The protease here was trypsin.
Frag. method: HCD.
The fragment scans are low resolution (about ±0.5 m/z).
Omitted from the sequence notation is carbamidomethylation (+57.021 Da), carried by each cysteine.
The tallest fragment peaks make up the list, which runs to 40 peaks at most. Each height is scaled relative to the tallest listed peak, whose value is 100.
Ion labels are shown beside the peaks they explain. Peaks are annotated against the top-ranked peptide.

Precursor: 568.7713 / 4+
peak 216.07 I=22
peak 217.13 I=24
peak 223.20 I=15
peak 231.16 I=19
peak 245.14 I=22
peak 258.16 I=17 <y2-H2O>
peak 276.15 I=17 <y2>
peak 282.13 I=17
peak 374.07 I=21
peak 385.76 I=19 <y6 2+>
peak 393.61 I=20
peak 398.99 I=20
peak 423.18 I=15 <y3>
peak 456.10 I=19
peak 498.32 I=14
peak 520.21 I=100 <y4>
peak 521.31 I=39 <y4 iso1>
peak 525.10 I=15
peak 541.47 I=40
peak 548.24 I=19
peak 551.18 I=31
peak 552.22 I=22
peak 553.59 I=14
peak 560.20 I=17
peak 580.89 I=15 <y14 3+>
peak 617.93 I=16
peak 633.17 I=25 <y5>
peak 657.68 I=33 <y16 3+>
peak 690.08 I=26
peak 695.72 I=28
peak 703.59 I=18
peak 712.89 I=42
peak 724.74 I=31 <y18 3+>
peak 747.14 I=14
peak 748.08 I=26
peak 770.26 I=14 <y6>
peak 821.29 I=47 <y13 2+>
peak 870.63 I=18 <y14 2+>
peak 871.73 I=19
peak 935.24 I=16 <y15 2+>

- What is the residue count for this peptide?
  Residues: 19.

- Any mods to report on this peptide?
  Modifications to report: none.

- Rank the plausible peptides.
  TSNTEVFSKDDMFHIPFEK (0.99)

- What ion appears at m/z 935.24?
  The peak at m/z 935.24 is assigned to y15 2+, which represents the last 15 residues (EVFSKDDMFHIPFEK), charge 2+.

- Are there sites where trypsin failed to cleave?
  Uncut after K9; total 1.

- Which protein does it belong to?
  Putative toxin YopC (yopC, O31935), residues 192 to 210.